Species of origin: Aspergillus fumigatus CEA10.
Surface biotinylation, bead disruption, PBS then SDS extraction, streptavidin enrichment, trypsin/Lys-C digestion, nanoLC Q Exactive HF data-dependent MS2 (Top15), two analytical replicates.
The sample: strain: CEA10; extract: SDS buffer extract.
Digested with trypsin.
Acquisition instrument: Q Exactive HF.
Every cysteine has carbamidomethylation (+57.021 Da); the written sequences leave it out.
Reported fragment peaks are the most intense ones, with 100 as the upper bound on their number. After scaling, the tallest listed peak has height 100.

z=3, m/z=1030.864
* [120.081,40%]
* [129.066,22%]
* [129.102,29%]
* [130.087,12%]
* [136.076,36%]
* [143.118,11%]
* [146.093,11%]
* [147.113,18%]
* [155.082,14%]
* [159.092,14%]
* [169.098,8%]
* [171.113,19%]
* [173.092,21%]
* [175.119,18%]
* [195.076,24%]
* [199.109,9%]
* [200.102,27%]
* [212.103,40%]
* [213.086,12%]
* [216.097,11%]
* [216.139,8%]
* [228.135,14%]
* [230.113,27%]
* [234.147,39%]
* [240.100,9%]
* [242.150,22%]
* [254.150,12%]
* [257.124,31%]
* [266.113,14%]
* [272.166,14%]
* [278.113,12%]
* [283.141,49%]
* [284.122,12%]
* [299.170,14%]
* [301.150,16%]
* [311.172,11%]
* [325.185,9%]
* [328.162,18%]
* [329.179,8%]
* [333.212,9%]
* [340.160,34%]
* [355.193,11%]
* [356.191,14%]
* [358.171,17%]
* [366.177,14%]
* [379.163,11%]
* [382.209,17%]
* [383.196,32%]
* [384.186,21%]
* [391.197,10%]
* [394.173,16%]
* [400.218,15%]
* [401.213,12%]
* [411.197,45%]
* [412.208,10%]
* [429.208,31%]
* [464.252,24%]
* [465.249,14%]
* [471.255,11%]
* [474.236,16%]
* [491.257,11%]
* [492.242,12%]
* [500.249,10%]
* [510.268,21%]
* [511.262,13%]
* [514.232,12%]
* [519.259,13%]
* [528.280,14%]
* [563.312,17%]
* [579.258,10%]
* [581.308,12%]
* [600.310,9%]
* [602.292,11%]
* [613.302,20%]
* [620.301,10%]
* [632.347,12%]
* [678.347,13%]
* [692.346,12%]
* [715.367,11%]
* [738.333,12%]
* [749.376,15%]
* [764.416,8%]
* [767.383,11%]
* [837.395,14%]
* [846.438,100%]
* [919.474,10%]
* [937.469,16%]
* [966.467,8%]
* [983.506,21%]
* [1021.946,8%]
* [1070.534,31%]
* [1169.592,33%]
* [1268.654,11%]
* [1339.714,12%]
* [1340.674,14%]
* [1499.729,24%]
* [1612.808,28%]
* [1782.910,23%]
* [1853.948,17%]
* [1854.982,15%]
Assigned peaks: 147.11: y1 +K, 234.15: y2 +S, 333.21: y3 +V, 464.25: y4 +M, 563.31: y5 +V, 678.35: y6 +D, 749.38: y7 +A, 846.44: y8 +P, 983.51: y9 +H, 1070.53: y10 +S, 1169.59: y11 +V, 1268.65: y12 +V, 1339.71: y13 +A, 1499.73: y14 +C, 1612.81: y15 +L, 1782.91: y17 +GI, 1853.95: y18 +A, 129.07: b2 +GA, 257.12: b3 +Q, 358.17: b4 +T, 429.21: b5 +A, 528.28: b6 +V, 129.10: y1-H2O, 130.09: y1-NH3, 966.47: y9-NH3, 240.10: b3-NH3, 340.16: b4-H2O, 411.20: b5-H2O, 510.27: b6-H2O, 581.31: b7-H2O, 401.21: a5, 143.12: internal AV-CO, 155.08: internal TA-H2O, 169.10: internal PA, 171.11: internal AV, 173.09: internal TA, 200.10: internal AQ, 212.10: internal QT-H2O, 216.10: internal TGG, 230.11: internal QT, 242.15: internal AVA, 278.11: internal GGY, 283.14: internal AQT-H2O, 284.12: internal PAD, 301.15: internal AQT, 379.16: internal TGGY, 391.20: internal GGYL, 400.22: internal QTAV, 514.23: internal PADVM, 613.30: internal PADVMV, 120.08: imm. F, 136.08: imm. Y
Best hit: GAQTAVAFTGGYLAGILCAVVSHPADVMVSK
Reliability: secure, 99%
Could also be: none
Calculated mass: 3089.5678 Da | Intensity explained: 65% | Backbone bonds with an ion: 22 of 30 | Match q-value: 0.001 | Species: Aspergillus fumigatus | Observed mass: 3089.570 Da | Order not fixed by the main ion series: G1-A2, A7-L13, G15-I16